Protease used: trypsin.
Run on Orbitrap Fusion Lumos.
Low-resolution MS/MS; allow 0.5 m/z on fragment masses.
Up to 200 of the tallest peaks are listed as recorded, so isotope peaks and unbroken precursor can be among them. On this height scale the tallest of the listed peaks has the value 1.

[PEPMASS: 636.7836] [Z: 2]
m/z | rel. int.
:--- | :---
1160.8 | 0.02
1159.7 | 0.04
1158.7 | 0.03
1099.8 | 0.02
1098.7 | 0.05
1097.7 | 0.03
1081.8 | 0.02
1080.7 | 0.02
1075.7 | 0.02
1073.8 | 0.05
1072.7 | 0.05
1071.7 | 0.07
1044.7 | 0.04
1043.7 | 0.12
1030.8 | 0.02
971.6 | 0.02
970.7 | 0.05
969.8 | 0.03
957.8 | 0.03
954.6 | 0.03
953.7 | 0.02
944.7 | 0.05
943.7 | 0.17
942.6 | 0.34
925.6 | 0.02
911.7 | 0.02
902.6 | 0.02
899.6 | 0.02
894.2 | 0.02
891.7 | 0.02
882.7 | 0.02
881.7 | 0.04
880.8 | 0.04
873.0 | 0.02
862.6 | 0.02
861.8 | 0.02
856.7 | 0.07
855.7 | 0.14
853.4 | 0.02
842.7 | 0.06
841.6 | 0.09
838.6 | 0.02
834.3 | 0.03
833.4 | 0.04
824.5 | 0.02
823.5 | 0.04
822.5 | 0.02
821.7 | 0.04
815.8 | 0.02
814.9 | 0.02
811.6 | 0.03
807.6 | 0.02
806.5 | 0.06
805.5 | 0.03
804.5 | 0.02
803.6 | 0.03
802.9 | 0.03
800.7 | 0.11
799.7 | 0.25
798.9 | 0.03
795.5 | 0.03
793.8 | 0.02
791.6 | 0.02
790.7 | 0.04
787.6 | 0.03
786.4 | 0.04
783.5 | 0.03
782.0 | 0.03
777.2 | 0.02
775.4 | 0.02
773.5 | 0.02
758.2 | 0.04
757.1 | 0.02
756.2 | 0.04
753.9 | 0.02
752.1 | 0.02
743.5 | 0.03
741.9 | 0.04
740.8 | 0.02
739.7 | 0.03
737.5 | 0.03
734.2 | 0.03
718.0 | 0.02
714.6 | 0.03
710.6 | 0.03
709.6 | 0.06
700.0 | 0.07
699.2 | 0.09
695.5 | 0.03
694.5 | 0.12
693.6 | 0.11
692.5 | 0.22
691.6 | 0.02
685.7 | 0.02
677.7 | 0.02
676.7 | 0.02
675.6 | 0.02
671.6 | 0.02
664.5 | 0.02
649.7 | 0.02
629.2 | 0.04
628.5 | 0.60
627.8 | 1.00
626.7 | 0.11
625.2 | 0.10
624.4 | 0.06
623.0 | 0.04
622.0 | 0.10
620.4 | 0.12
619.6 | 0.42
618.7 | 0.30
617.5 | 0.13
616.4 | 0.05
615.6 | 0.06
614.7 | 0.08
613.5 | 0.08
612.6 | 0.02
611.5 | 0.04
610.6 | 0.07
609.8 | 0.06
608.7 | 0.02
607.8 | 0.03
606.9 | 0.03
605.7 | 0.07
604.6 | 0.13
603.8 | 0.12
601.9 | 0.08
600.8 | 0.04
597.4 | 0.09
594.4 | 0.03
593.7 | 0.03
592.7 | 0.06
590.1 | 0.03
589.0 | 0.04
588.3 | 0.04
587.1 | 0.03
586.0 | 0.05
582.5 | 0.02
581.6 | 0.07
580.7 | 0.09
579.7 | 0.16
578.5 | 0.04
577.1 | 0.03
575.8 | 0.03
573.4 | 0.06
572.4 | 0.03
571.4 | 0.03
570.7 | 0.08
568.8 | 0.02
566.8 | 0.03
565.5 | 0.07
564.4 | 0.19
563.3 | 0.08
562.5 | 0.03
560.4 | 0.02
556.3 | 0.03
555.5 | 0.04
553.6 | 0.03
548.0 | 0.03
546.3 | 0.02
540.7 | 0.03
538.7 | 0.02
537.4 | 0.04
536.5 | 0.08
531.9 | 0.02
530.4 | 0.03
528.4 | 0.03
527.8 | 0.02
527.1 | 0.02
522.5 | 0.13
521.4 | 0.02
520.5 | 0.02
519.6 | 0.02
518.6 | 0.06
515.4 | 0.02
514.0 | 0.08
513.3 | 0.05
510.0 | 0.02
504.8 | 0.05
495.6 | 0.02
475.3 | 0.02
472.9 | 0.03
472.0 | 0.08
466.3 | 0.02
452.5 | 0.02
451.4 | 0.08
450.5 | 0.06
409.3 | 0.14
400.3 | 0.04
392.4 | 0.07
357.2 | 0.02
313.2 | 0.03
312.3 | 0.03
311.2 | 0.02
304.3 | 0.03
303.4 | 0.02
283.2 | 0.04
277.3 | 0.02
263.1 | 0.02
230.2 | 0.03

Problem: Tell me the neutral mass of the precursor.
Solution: The expression (m/z − 1.00728) × 2 evaluates to 1271.553 Da.

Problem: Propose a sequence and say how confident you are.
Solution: NDTSYQNFQR [99%]

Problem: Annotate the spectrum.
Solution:
230.2  b(2)
400.3  b(4)-H2O
522.5  y(8)²⁺
564.4  y(4)
565.5  y(4) 13C
627.8  precursor-H2O²⁺
692.5  y(5)
693.6  y(5) 13C
823.5  b(7)
824.5  b(7) 13C
855.7  y(6)
856.7  y(6) 13C
942.6  y(7)
943.7  y(7) 13C
1043.7  y(8)
1044.7  y(8) 13C
1098.7  b(9)
1099.8  b(9) 13C
1158.7  y(9)